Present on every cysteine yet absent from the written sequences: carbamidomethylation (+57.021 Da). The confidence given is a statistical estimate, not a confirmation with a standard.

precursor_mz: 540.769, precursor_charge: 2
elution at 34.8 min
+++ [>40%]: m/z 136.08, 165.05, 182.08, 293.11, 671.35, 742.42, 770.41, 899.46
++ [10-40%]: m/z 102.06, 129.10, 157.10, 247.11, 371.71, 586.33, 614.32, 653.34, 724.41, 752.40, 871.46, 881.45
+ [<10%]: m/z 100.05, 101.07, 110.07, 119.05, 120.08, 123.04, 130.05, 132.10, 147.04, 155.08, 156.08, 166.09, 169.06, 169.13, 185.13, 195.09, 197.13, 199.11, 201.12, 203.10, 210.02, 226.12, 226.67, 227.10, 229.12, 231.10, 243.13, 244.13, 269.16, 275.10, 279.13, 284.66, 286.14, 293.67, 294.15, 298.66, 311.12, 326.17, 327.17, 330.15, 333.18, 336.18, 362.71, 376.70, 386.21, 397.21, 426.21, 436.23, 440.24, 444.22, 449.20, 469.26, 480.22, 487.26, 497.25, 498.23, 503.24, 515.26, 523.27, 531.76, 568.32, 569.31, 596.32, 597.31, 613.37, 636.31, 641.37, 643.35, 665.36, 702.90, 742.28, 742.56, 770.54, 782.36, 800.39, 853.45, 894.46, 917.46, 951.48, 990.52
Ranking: {"EGTRAVGVEY": "99%"}
Mods: none; Formula: C46H73N13O17; Explained intensity: 75%; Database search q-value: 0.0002; Protein: Choline dehydrogenase, mitochondrial (CHDH, Q8NE62); Neutral mass: 1079.523 Da
Labelled peaks: 182.08 (y1), 293.11 (y2-H2O), 770.41 (b8), 899.46 (b9), 136.08 (imm(Y)), 742.42 (a8), 671.35 (b7), 102.06 (a1), 129.10 (int VG-CO), 653.34 (b7-H2O), 871.46 (a9), 752.40 (b8-H2O), 614.32 (b6), 881.45 (b9-H2O), 157.10 (int VG), 586.33 (a6), 596.32 (b6-H2O), 311.12 (y2), 229.12 (int VE), 497.25 (b5-H2O), 444.22 (b4), 515.26 (b5), 286.14 (int GVE), 201.12 (int VE-CO), 327.17 (b7-H2O++), 498.23 (b5-NH3), 426.21 (b4-H2O), 336.18 (b7++), 643.35 (a7), 298.66 (b6-H2O++), 894.46 (y8), 487.26 (a5), 951.48 (y9), 376.70 (b8-H2O++), 531.76 (precursor-H2O++), 169.06 (b2-H2O), 386.21 (int GTRA), 449.20 (y4-H2O)

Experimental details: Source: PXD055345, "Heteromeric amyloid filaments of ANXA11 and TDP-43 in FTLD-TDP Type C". The sample originates from Homo sapiens. Recorded for this sample: material: prefrontal cortex, sarkosyl-insoluble filament extract; clinical group: FTLD-TDP type C; extract: sarkosyl-insoluble, chymotrypsin digest; fraction: 1. Digestion was done with chymotrypsin. Fragmentation: HCD; instrument: Q Exactive Plus.